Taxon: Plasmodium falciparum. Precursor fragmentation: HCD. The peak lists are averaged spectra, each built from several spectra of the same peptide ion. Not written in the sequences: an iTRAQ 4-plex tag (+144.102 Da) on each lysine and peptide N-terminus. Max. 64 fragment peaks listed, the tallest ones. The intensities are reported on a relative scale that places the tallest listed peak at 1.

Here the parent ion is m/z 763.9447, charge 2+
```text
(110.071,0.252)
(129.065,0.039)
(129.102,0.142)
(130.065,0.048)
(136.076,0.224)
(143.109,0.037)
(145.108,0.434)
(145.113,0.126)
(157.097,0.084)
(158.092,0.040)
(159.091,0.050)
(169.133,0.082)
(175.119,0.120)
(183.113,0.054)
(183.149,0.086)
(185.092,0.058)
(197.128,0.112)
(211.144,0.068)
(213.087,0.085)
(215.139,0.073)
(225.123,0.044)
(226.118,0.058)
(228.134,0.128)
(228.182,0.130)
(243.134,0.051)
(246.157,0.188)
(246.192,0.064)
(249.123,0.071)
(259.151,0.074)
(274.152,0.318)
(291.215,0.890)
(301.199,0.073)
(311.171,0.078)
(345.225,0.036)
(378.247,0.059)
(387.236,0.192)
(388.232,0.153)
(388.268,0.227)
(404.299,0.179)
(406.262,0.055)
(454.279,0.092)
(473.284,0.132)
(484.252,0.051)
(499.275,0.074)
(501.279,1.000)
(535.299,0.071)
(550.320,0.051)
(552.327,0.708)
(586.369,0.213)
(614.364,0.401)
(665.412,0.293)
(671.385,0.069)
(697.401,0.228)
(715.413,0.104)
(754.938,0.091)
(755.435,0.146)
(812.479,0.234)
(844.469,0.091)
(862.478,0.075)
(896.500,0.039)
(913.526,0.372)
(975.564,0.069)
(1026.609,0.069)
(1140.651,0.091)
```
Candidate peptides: {"ELNITFIFNK": 0.99}
Mods: only the fixed ones
Formula: C67[13C]6H115N15[15N]2O18
Monoisotopic mass: 1525.8748 Da
Share of listed intensity explained: 70%
Backbone bonds with an ion: 8 of 9
Fragment ions:
- y1, 291.215
- y3, 552.327
- y4, 665.412
- y5, 812.479
- y6, 913.526
- y7, 1026.609
- y8, 1140.651
- b1, 274.152
- b2, 387.236
- b3, 501.279
- b4, 614.364
- b5, 715.413
- b6, 862.478
- b7, 975.564
- y2-NH3, 388.232
- y3-NH3, 535.299
- y6-NH3, 896.500
- b3-NH3, 484.252
- b5-H2O, 697.401
- b6-H2O, 844.469
- a1, 246.157
- a3, 473.284
- a4, 586.369
- prec-H2O^2, 754.938
- prec-NH3^2, 755.435
- IT-H2O internal, 197.128
- IT internal, 215.139
- LN internal, 228.134
- TF internal, 249.123
- intact tag, 145.108